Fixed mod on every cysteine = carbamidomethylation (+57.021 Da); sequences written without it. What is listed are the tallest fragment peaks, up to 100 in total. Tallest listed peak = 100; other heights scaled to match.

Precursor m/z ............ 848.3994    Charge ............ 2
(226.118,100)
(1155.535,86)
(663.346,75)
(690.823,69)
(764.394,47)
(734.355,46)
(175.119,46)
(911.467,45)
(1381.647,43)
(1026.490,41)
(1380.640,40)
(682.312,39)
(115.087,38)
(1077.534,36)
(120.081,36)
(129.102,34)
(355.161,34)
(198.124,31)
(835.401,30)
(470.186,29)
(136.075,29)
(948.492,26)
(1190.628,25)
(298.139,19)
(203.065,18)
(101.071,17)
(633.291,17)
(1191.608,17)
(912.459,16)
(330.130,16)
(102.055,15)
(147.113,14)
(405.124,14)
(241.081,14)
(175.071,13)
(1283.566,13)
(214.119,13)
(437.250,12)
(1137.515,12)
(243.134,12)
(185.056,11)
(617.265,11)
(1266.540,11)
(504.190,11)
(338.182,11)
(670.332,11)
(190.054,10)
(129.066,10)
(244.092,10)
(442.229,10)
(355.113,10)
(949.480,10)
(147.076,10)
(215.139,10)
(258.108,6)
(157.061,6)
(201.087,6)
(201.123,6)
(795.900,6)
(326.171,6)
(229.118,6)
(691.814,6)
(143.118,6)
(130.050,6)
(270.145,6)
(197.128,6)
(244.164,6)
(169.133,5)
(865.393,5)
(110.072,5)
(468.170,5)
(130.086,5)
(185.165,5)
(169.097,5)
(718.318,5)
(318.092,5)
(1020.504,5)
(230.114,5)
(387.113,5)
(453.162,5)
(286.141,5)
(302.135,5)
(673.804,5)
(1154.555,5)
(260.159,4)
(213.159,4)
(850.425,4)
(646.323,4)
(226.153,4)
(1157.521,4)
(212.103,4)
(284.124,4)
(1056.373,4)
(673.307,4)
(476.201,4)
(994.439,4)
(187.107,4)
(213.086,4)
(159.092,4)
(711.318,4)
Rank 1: DSIPQEDFTPEVYR [high]
Theoretical neutral mass: 1694.7788 Da; Precursor error: +3.2 ppm; Organism: Homo sapiens; Order taken from the database: D1-S2, P4-Q5, P10-E11
Fragment annotation: imm(Q) (101.071), imm(E) (102.055), imm(F) (120.081), imm(Y) (136.075), a2 (175.071), y1 (175.119), b2-18 (185.056), int PQ-28 (198.124), int SI (201.123), b2 (203.065), int PQ (226.118), int EV (229.118), int QE-28 (230.114), int QE (258.108), b3-18 (298.139), int PEV (326.171), y2 (338.182), int PQE (355.161), y3 (437.250), int PQED (470.186), y10-18^2 (633.291), y5-17 (646.323), y5 (663.346), y11-17^2 (682.312), y11^2 (690.823), y6 (764.394), y7 (911.467), y8 (1026.490), y9-18 (1137.515), y9 (1155.535), y11 (1380.640), y11 M+1 (1381.647)

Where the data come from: Material from Homo sapiens was analysed. Conditions of this sample: run type: fraction series; material: post-mortem brain tissue; clinical group: dementia; fraction: ERLIC fraction 13. Fragmentation: HCD.